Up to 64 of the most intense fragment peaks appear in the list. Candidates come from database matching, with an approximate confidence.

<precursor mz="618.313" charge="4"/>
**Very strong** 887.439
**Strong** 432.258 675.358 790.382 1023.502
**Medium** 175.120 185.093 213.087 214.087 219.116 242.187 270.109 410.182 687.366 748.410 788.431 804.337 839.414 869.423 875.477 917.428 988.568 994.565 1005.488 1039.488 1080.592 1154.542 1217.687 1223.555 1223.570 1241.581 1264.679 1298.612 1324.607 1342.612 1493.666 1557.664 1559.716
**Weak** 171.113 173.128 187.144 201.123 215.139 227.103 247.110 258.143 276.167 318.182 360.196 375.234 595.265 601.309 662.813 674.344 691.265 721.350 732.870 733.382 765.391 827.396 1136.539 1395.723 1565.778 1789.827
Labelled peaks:
- y8, 887.439
- y6, 675.358
- y4, 432.258
- y7, 790.382
- y8-H2O, 869.423
- b2, 242.187
- internal PD, 213.087
- b10, 1080.592
- y1, 175.120
- internal PDG, 270.109
- b12, 1264.679
- internal PS, 185.093
- internal GVT, 258.143
- b15-H2O, 1565.778
- b14-H2O 2+, 732.870
- b13, 1395.723
- y3, 375.234
- y2, 276.167
- y5-NH3, 601.309
- y11-NH3 2+, 595.265
- internal VT-CO, 173.128
- internal VT, 201.123
Sequences that fit:
  LKPASGRPLC[Carbamidomethyl]PSMSTPDGWGVTR - 0.99
PTMs: carbamidomethylation on C10
Formula: C106H172N32O32S2
Explained intensity: 52%
Backbone bonds with an ion: 11 of 22
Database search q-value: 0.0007
Neutral mass: 2469.223 Da

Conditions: Organism(s): Danio rerio. Experimental condition: material: regenerating mandible tissue. Protease for the digest: trypsin. The data come from Q Exactive HF. Where isotope peaks gave a fragment's charge, it was converted to its singly charged m/z.